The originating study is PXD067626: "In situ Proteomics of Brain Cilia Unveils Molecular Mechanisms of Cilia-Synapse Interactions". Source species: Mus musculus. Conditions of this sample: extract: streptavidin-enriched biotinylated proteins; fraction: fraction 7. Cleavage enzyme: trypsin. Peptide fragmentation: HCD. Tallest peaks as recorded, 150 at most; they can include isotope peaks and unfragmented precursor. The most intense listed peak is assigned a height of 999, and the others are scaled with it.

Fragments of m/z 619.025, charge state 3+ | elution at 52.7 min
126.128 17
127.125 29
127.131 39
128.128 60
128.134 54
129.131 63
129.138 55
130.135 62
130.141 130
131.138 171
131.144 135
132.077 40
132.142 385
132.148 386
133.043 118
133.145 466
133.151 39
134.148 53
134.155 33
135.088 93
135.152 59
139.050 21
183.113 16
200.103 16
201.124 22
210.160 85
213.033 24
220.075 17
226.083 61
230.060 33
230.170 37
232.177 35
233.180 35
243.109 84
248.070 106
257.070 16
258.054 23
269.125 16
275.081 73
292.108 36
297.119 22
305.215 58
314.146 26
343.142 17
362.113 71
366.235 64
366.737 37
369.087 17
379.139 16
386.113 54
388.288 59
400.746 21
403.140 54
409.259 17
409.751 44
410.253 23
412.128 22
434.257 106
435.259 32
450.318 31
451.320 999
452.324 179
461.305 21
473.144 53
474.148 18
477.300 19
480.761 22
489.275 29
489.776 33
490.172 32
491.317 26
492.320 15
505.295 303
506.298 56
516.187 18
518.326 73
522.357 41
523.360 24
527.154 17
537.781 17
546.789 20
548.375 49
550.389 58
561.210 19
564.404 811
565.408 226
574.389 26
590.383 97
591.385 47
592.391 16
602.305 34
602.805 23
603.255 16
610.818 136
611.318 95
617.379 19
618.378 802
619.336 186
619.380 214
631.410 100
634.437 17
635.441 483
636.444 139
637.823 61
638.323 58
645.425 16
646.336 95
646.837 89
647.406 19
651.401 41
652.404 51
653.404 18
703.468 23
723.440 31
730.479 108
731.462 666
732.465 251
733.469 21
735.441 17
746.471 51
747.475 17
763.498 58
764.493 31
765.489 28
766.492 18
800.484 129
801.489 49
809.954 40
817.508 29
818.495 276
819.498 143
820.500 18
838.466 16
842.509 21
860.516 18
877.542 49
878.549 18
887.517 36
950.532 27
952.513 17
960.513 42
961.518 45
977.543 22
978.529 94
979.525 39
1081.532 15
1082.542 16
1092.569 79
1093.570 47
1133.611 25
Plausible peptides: {"(tmtpro)-EAILSC(cam)NQALK(tmtpro)": 0.99}
Mods: a TMTpro tag on the N-terminus, carbamidomethylation on C6 and a TMTpro tag on K11; Intensity explained: 68%; Protein: Superkiller complex protein 3 (Skic3, F8VPK0); Taxon: Mus musculus; Precursor neutral mass: 1854.053 Da
Marked peaks: 126.128 [tag reporter], 127.125 [tag reporter], 127.131 [tag reporter], 128.128 [tag reporter], 128.134 [tag reporter], 129.131 [tag reporter], 129.138 [tag reporter], 130.135 [tag reporter], 130.141 [tag reporter], 131.138 [tag reporter], 131.144 [tag reporter], 132.142 [tag reporter], 132.148 [tag reporter], 133.043 [immonium C(cam)], 133.145 [tag reporter], 133.151 [tag reporter], 134.148 [tag reporter], 134.155 [tag reporter], 135.152 [tag reporter], 183.113 [int(LS-H2O)], 200.103 [int(QA)], 201.124 [int(LS)], 220.075 [int(SC(cam)-CO)], 230.060 [int(SC(cam)-H2O)], 243.109 [int(NQ)], 248.070 [int(SC(cam))], 275.081 [int(C(cam)N)], 305.215 [whole tag], 314.146 [int(NQA)], 362.113 [int(SC(cam)N)], 403.140 [int(C(cam)NQ)], 434.257 [b1+], 435.259 [b1+ 13C], 451.320 [y1+], 452.324 [y1+ 13C], 477.300 [a2+], 490.172 [int(SC(cam)NQ)], 505.295 [b2+], 506.298 [b2+ 13C], 564.404 [y2+], 565.408 [y2+ 13C], 590.383 [a3+], 591.385 [a3+ 13C], 592.391 [a3+ 13C2], 635.441 [y3+], 636.444 [y3+ 13C], 703.468 [a4+], 731.462 [b4+], 732.465 [b4+ 13C], 733.469 [b4+ 13C2], 746.471 [y4-NH3+], 747.475 [y4-NH3+ 13C], 763.498 [y4+], 800.484 [b5-H2O+], 801.489 [b5-H2O+ 13C], 818.495 [b5+], 819.498 [b5+ 13C], 820.500 [b5+ 13C2], 860.516 [y5-NH3+], 877.542 [y5+], 878.549 [y5+ 13C], 950.532 [a6+], 960.513 [b6-H2O+], 961.518 [b6-H2O+ 13C], 978.529 [b6+], 979.525 [b6+ 13C], 1092.569 [b7+], 1093.570 [b7+ 13C]